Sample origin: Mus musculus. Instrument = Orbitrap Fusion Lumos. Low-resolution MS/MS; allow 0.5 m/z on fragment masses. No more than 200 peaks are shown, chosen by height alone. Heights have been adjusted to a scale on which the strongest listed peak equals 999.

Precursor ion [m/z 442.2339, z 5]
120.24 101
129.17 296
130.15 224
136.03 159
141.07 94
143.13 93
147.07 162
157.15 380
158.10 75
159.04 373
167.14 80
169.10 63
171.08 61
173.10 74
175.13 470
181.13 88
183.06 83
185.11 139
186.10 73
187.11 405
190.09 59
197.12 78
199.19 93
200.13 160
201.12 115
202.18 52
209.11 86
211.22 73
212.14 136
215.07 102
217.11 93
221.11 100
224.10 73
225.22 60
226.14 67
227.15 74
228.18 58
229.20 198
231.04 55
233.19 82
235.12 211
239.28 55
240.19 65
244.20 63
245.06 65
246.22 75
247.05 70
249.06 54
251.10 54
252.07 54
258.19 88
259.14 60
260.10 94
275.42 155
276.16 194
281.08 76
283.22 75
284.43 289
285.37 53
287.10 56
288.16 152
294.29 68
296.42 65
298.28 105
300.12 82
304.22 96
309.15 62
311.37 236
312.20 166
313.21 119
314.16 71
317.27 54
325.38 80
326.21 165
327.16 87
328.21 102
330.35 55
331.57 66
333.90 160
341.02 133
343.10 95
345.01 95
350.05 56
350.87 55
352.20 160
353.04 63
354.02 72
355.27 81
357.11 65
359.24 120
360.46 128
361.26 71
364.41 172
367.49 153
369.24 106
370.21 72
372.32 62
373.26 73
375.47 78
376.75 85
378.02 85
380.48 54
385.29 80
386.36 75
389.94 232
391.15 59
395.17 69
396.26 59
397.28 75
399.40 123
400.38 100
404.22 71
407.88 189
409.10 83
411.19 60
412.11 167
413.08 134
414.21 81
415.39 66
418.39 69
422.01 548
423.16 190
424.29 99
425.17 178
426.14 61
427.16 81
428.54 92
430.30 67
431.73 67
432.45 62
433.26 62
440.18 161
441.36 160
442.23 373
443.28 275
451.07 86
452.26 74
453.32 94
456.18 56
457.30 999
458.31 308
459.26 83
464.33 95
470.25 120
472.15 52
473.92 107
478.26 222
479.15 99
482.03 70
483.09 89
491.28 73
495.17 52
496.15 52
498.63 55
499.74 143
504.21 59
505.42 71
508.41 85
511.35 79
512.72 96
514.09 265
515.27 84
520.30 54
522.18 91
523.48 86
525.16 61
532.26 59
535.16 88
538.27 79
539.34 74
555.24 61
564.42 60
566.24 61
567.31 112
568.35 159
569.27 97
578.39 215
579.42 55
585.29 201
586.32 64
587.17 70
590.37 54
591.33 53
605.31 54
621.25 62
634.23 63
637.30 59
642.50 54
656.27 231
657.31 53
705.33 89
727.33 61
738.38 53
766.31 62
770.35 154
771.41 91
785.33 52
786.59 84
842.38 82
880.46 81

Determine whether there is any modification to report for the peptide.
Yes (oxidation on M1).

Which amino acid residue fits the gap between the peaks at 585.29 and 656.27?
The spacing comes out at 70.98. That corresponds to alanine (A), residue mass 71.04.

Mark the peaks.
175.13 y1+
457.30 y4+
585.29 y5+
656.27 y6+
276.16 b2+
634.23 b5+
705.33 b6+
578.39 b10++
157.15 y1-H2O+
567.31 y5-H2O+
422.01 b7++ or y8++
478.26 b8++ or y9++
842.38 y8+ or b7+
458.31 y4+ 13C
586.32 y5+ 13C
657.31 y6+ 13C

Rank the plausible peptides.
* M(+15.99)KNPFAHLAEPLDAAQPGKR - 99%

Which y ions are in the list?
y1, y4, y5 and y6.

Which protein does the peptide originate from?
Cytoplasmic aconitate hydratase (Aco1, P28271), residues 1 to 20.